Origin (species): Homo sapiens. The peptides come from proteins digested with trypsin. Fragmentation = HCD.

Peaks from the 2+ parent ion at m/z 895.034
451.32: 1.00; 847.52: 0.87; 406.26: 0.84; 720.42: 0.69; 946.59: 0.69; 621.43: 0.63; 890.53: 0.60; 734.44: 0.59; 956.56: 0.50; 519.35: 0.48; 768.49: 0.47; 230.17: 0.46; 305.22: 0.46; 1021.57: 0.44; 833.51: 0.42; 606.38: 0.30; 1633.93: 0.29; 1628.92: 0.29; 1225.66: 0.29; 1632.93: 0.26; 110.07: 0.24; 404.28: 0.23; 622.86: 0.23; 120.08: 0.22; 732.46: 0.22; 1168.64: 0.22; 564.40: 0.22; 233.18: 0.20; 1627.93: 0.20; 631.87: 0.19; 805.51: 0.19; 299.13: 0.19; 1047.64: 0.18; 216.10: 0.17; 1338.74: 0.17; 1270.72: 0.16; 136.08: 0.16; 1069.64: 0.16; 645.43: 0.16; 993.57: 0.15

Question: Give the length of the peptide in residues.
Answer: 11 residues.

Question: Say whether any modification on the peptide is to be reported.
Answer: Yes - a TMTpro tag on the N-terminus and a TMTpro tag on K11.

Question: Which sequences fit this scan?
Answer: (tmtpro)-TISNLGMFGIK(tmtpro)
Confidence: 99%

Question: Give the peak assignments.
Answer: imm. F at 120.08, intact tag at 305.22, b1 at 406.26, y1 at 451.32, b2 at 519.35, y2 at 564.40, b3 at 606.38, y3 at 621.43, b4 at 720.42, y4 at 768.49, a5 at 805.51, b5 at 833.51, b6 at 890.53, y6 at 956.56, a7 at 993.57, b7 at 1021.57, y7 at 1069.64, b8 at 1168.64, b9 at 1225.66, y9 at 1270.72, b10 at 1338.74

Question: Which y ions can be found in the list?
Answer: y1, y2, y3, y4, y6, y7 and y9.